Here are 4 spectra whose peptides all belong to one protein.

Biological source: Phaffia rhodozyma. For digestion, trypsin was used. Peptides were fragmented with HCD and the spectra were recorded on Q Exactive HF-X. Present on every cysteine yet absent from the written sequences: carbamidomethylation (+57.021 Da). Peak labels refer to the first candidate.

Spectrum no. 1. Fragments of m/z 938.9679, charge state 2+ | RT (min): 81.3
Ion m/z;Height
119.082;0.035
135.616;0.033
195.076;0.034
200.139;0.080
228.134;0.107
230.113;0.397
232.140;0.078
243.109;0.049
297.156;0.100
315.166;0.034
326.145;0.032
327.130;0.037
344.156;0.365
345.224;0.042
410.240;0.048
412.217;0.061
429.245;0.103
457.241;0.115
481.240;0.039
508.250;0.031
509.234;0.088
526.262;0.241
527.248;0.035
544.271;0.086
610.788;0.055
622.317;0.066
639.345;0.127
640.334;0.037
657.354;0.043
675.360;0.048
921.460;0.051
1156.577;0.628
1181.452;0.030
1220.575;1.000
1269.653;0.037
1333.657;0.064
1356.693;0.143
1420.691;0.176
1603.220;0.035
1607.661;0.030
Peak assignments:
232.140  y2 +GR
345.224  y3 +I
675.360  y6 +GCI
921.460  y8 +M(ox)V
1220.575  y11 +PSD
610.788  y11 2+
1333.657  y12 +I
1420.691  y13 +S
230.113  b2 +TQ
344.156  b3 +N
457.241  b4 +I
544.271  b5 +S
657.354  b6 +I
1156.577  y11-CH4SO
1269.653  y12-CH4SO
1356.693  y13-CH4SO
326.145  b3-H2O
327.130  b3-NH3
526.262  b5-H2O
527.248  b5-NH3
639.345  b6-H2O
640.334  b6-NH3
429.245  a4
200.139  int(NI-CO)
228.134  int(NI)
243.109  int(QN)
297.156  int(NIS-H2O)
315.166  int(NIS)
Sequence: TQNISIPSDM(ox)VGCIIGR
Certainty: 0.99

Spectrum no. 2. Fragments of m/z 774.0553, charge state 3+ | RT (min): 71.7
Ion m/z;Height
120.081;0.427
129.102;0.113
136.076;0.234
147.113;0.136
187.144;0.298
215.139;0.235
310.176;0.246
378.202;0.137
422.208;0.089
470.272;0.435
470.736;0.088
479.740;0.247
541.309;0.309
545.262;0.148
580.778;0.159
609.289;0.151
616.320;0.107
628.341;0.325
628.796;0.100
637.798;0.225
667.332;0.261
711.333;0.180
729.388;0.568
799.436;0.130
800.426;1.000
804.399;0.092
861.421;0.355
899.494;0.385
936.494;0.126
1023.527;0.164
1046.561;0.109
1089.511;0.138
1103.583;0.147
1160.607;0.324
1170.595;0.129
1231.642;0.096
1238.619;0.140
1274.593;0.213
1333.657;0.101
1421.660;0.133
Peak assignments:
470.272  y4
541.309  y5 +A
628.341  y6 +S
729.388  y7 +T
800.426  y8 +A
899.494  y9 +V
1046.561  y10 +F
1103.583  y11 +G
1160.607  y12 +G
1231.642  y13 +A
616.320  b6
804.399  b8 +ST
861.421  b9 +G
479.740  b10 2+ +P
1089.511  b11 +M
545.262  b11 2+
580.778  b12 2+ +A
609.289  b13 2+ +G
1274.593  b14 +G
637.798  b14 2+
1421.660  b15 +F
711.333  b15 2+
422.208  b9-H2O 2+
470.736  b10-H2O 2+
628.796  b14-H2O 2+
120.081  immonium F
Sequence: RPSAGFSTGPMAGGFVATSAPTPR
Certainty: 0.99

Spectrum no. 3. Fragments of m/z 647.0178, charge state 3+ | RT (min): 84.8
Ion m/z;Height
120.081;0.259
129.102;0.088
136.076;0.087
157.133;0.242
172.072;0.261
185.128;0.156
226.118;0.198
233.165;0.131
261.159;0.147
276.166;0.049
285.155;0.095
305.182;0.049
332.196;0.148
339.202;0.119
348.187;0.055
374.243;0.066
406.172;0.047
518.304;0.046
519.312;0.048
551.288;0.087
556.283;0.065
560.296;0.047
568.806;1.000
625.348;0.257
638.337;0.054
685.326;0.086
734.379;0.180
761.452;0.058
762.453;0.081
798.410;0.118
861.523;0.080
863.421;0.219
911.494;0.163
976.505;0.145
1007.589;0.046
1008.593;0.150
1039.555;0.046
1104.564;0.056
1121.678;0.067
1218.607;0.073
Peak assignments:
276.166  y2 +TR
518.304  y3 +K(gg)
734.379  y5 +SE
863.421  y6 +E
976.505  y7 +L
1104.564  y8 +Q
1218.607  y9 +N
185.128  b2 +AL
332.196  b3 +F
157.133  a2
374.243  int(LFL)
406.172  int(YNQ)
120.081  immonium F
136.076  immonium Y
Sequence: ALFLLYNQLESEK(gg)TR
Certainty: 0.99

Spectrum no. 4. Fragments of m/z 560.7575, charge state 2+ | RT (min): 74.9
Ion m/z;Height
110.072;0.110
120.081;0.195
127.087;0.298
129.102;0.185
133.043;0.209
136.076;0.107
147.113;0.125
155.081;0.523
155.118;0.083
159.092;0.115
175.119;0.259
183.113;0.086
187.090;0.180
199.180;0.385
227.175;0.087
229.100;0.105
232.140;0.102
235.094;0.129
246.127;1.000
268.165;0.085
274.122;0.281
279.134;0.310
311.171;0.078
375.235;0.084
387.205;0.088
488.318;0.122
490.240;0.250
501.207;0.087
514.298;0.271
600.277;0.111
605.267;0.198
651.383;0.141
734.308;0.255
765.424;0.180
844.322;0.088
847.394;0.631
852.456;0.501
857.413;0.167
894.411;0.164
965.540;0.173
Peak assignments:
175.119  y1 +R
490.240  y3 +WE
605.267  y4 +D
734.308  y5 +E
847.394  y6 +L
274.122  b2 +CL
387.205  b3 +L
133.043  a1
246.127  a2
159.092  immonium W
Sequence: CLLEDWER
Certainty: 0.99
Likely also present: GPLSNYILSR (2+), giving b2 155.081, b3 268.165, y3 375.235, y4 488.318, y5 651.383, y6 765.424, y7 852.456, y8 965.540

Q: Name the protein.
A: PolyC-binding proteins alphaCP-1 and related KH domain proteins (A0A0F7SSP8).

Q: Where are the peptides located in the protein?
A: CLLEDWER (35-42), RPSAGFSTGPMAGGFVATSAPTPR (75-98), TQNISIPSDMVGCIIGR (130-146), ALFLLYNQLESEKTR (189-203).

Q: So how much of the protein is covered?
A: 30% coverage, from 64 of 215 residues.